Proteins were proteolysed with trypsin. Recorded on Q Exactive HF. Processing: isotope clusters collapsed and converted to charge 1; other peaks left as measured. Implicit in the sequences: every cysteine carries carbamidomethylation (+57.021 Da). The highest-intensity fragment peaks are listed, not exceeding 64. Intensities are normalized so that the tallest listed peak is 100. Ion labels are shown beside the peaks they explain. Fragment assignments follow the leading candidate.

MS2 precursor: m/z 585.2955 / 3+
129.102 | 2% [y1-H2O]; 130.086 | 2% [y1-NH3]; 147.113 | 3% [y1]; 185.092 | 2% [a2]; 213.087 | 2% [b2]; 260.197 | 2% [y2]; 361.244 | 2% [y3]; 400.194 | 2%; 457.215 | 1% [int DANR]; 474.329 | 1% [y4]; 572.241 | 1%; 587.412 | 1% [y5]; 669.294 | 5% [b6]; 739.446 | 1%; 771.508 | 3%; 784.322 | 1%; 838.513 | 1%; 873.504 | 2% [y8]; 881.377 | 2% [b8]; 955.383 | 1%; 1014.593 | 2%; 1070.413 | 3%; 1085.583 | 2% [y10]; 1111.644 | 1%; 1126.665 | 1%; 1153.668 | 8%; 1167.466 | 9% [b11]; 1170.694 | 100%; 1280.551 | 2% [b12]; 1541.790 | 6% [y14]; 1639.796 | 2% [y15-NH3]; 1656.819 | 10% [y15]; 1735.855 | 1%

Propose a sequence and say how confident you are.
PDANRDPDGNDILTIK [99%]